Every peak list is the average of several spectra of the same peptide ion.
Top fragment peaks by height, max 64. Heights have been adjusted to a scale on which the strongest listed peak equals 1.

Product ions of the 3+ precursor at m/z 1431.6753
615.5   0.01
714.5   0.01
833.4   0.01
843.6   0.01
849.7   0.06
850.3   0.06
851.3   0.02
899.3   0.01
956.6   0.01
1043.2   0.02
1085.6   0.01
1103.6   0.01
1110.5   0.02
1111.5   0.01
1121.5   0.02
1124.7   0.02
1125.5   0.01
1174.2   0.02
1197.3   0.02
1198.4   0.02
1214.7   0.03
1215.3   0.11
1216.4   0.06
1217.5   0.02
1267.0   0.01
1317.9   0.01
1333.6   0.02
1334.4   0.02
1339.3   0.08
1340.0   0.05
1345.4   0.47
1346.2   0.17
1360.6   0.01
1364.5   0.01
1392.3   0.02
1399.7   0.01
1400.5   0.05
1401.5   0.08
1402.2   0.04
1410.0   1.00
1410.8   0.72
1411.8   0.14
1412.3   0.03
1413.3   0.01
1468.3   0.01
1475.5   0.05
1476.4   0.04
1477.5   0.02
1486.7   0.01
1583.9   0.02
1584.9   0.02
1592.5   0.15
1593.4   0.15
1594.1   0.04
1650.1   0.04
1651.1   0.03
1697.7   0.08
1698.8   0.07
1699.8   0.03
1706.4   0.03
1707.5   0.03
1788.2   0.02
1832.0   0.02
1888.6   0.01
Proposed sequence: FLPC(cam)NSYIDSYDPSTGEVYC(cam)KVPNSGKEEIEVAVQAAR (very strong)
Mods: carbamidomethylation on C4 and carbamidomethylation on C20
Chemical formula: C187H286N48O64S2
Matched intensity: 44%
Backbone bonds with an ion: 8 of 37
Order taken from the database: F1-L2, P3-Y7, S10-D12, P13-V18, Y19-V22, P23-K27, E28-R38
Fragment annotation:
615.5   0.01 [?]
714.5   0.01 [?]
833.4   0.01 [?]
843.6   0.01 [?]
849.7   0.06 [y16(2+)]
850.3   0.06 [?]
851.3   0.02 [?]
899.3   0.01 [?]
956.6   0.01 [?]
1043.2   0.02 [?]
1085.6   0.01 [?]
1103.6   0.01 [?]
1110.5   0.02 [?]
1111.5   0.01 [?]
1121.5   0.02 [?]
1124.7   0.02 [y20(2+)]
1125.5   0.01 [?]
1174.2   0.02 [?]
1197.3   0.02 [?]
1198.4   0.02 [?]
1214.7   0.03 [y11]
1215.3   0.11 [y33-H2O(3+)]
1216.4   0.06 [?]
1217.5   0.02 [?]
1267.0   0.01 [?]
1317.9   0.01 [?]
1333.6   0.02 [?]
1334.4   0.02 [?]
1339.3   0.08 [?]
1340.0   0.05 [?]
1345.4   0.47 [y36(3+)]
1346.2   0.17 [?]
1360.6   0.01 [?]
1364.5   0.01 [?]
1392.3   0.02 [?]
1399.7   0.01 [?]
1400.5   0.05 [?]
1401.5   0.08 [?]
1402.2   0.04 [?]
1410.0   1.00 [y26(2+)]
1410.8   0.72 [?]
1411.8   0.14 [?]
1412.3   0.03 [?]
1413.3   0.01 [?]
1468.3   0.01 [?]
1475.5   0.05 [b12]
1476.4   0.04 [?]
1477.5   0.02 [?]
1486.7   0.01 [?]
1583.9   0.02 [?]
1584.9   0.02 [?]
1592.5   0.15 [y29(2+)]
1593.4   0.15 [?]
1594.1   0.04 [?]
1650.1   0.04 [y30(2+)]
1651.1   0.03 [?]
1697.7   0.08 [?]
1698.8   0.07 [?]
1699.8   0.03 [?]
1706.4   0.03 [y31(2+)]
1707.5   0.03 [?]
1788.2   0.02 [?]
1832.0   0.02 [?]
1888.6   0.01 [?]

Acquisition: The biological material was derived from Rattus norvegicus. Fragmentation: CID. Fragments were measured at unit resolution, so match them within 0.5 m/z.